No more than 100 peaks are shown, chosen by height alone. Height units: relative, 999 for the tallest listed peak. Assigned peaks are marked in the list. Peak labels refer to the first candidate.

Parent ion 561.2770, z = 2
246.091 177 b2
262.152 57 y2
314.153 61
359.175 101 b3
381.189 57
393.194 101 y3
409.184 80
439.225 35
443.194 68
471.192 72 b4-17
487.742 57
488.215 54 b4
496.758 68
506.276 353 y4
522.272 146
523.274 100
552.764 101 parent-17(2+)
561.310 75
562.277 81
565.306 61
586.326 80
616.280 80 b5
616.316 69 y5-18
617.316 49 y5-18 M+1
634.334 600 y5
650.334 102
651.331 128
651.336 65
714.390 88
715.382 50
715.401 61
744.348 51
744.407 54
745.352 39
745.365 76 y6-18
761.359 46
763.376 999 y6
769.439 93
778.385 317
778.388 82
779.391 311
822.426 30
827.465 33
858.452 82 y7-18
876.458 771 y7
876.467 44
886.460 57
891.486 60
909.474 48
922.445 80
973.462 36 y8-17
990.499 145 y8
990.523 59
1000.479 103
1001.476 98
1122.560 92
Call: MNIEQIMSR (confidence 0.99)
Chemical formula: C45H80N14O15S2
Theoretical neutral mass: 1120.5369 Da
Precursor mass error: +2.3 ppm
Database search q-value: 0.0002
Neutral mass: 1120.539 Da
Stretches of unproven order: S8-R9
Further peaks fit a co-eluting peptide: DLIQQLSM(ox)R [z=2] - y3 409.18, y4 522.27, y5 650.33, y6 778.39

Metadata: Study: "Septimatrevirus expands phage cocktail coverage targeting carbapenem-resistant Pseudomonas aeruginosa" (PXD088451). Proteins were cut into peptides with trypsin. Acquisition was done on timsTOF HT.